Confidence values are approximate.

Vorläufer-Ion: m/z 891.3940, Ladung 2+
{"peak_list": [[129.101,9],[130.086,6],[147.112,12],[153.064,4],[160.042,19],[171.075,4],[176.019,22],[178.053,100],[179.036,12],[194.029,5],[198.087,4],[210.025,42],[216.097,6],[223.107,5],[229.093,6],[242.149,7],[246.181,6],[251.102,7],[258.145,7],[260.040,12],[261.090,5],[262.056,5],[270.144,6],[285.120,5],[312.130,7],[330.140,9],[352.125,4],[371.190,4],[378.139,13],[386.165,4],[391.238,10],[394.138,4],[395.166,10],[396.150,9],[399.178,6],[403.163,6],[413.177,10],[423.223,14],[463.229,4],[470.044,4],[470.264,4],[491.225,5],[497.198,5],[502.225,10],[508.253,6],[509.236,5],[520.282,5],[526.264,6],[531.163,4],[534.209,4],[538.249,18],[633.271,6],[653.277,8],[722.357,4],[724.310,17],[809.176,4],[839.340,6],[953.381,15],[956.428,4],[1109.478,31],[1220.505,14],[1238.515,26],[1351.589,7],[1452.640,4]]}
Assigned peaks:
ion	m/z
y_1-H2O	129.101
y_1-NH3	130.086
y_1	147.112
b_3	229.093
y_2-H2O	258.145
b_4-H2O	312.130
b_4	330.140
int GVND	386.165
b_5-H2O	413.177
y_3	423.223
b_6-H2O	526.264
y_4	538.249
y_5	653.277
y_6	724.310
y_7	839.340
y_8	953.381
y_10	1109.478
y_11-H2O	1220.505
y_11	1238.515
y_12	1351.589
y_13	1452.640
Peptide matches:
1. GGNTTIEGVNDADDFEK, probability 99%
Elemental formula: C73H112N20O32
Calculated mass: 1780.7752 Da
Precursor error: -1.0 ppm
Explained intensity: 36%
Backbone bonds with an ion: 12 of 16
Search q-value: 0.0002
Protein: Unconventional myosin-Vb (Myo5b, P21271)
Measured neutral mass: 1780.773 Da
Cleavage: one end was not made by the enzyme
Residues whose order the peaks leave open: G1-N3, G8-V9, F15-E16

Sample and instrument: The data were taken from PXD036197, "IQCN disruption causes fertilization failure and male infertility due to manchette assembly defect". The sample under study is from Mus musculus. The proteins were cleaved with trypsin. Instrument for these spectra: Q Exactive HF. These are deconvoluted peaks, so an ion of higher charge, the precursor included, can appear at its 1+ m/z.